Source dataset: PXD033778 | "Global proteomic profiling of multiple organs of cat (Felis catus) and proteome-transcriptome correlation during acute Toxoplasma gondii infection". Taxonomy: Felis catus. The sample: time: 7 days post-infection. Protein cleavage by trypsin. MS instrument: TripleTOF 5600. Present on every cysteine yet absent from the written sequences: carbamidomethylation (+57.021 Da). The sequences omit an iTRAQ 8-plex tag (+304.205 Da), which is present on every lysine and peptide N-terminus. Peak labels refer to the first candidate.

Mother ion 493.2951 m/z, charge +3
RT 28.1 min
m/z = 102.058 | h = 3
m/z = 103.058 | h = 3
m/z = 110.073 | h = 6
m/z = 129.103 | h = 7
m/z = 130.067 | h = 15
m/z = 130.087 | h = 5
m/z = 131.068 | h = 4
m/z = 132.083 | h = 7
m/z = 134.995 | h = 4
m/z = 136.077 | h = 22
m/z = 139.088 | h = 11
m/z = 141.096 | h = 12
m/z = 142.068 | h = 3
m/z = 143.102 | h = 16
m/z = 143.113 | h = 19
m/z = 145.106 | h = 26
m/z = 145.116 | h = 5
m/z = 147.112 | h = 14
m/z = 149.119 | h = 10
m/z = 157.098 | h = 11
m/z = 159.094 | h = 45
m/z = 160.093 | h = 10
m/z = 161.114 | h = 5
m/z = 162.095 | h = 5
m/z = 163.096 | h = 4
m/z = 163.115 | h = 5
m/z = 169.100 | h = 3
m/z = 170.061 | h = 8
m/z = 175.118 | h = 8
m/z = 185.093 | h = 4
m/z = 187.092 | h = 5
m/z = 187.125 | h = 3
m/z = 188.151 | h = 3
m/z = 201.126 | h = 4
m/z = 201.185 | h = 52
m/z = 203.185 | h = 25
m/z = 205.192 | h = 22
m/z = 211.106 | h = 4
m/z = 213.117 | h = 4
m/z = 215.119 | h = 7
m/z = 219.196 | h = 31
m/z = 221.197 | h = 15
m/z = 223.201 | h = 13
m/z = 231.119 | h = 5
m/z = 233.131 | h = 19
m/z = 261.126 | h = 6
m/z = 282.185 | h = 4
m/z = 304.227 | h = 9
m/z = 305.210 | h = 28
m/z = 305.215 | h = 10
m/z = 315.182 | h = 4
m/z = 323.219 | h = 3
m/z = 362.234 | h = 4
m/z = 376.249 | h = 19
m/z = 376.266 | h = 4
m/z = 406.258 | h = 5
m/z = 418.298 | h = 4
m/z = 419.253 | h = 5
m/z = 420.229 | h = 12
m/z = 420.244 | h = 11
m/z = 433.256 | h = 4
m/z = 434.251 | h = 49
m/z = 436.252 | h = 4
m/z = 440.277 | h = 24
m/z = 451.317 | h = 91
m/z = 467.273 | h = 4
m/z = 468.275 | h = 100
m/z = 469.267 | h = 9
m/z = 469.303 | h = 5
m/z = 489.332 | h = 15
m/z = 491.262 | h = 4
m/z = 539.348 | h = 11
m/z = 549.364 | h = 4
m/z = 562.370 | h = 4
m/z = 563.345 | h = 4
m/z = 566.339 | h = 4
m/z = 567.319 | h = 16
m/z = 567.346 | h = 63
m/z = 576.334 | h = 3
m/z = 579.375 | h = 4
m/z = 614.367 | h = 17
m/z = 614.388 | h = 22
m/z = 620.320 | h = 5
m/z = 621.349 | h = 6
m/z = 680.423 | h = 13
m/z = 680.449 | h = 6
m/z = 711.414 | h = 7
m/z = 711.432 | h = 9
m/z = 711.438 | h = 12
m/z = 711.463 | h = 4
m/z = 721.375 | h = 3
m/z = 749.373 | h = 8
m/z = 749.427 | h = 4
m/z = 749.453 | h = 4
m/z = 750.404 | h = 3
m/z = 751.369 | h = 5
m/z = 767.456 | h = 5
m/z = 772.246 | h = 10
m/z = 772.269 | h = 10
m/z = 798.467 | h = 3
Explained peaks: 451.317 (y1+) | 614.388 (y2+) | 711.432 (y3+) | 798.467 (y4+) | 468.275 (b1+) | 567.346 (b2+) | 680.423 (b3+) | 767.456 (b4+) | 749.453 (b4-H2O+) | 440.277 (a1+) | 539.348 (a2+) | 136.077 (imm Y) | 305.210 (tag ion)
Putative peptide: YVLSPYK
Confidence: very strong, 99%
Modified residues: only the fixed ones; Monoisotopic mass: 1476.8802 Da; Matched intensity: 32%; Bond coverage: 6 of 6; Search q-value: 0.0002; Protein match: Complement C5 (C5, A0ABI7X0N2); Residues: 347-353; Organism: Felis catus; Order not shown by the fragments: none